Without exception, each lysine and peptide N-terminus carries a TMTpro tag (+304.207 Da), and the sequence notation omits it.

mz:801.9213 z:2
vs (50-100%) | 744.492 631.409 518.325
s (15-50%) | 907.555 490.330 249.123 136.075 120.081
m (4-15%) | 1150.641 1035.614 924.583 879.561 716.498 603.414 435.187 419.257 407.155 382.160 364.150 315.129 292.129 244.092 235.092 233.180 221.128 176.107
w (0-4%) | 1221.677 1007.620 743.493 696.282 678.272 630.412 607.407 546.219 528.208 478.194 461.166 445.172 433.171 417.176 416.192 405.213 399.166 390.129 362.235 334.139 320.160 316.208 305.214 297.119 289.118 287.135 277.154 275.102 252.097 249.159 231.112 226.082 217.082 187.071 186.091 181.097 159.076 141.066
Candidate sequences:
  GGVILYQDAFTD 99%
PTMs: only the fixed ones
Chemical formula: C67[13C]7H112N14[15N]2O23
Calculated monoisotopic mass: 1601.8262 Da
Explained intensity: 89%
Measured neutral mass: 1601.828 Da
Fragment annotation: 235.092 is y2, 382.160 is y3, 696.282 is y6, 362.235 is b1, 419.257 is b2, 518.325 is b3, 631.409 is b4, 744.492 is b5, 907.555 is b6, 1035.614 is b7, 1150.641 is b8, 1221.677 is b9, 217.082 is y2-H2O, 364.150 is y3-H2O, 435.187 is y4-H2O, 678.272 is y6-H2O, 490.330 is a3, 603.414 is a4, 716.498 is a5, 879.561 is a6, 1007.620 is a7, 159.076 is internal-DA-CO, 187.071 is internal-DA, 221.128 is internal-FT-CO, 231.112 is internal-FT-H2O, 244.092 is internal-QD, 249.123 is internal-FT, 249.159 is internal-LY-CO, 277.154 is internal-LY, 292.129 is internal-YQ, 315.129 is internal-QDA, 320.160 is internal-AFT, 334.139 is internal-DAF, 405.213 is internal-LYQ, 407.155 is internal-YQD, 478.194 is internal-YQDA, 120.081 is immonium F, 136.075 is immonium Y, 305.214 is tag ion

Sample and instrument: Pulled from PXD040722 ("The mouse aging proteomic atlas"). Sample origin: Mus musculus. Conditions of this sample: strain: C57BL/6J; genotype: wild type; mixed in run: ages 6, 15, 24 and 30 months. The proteins had been digested by trypsin. Spectra from Orbitrap Fusion Lumos.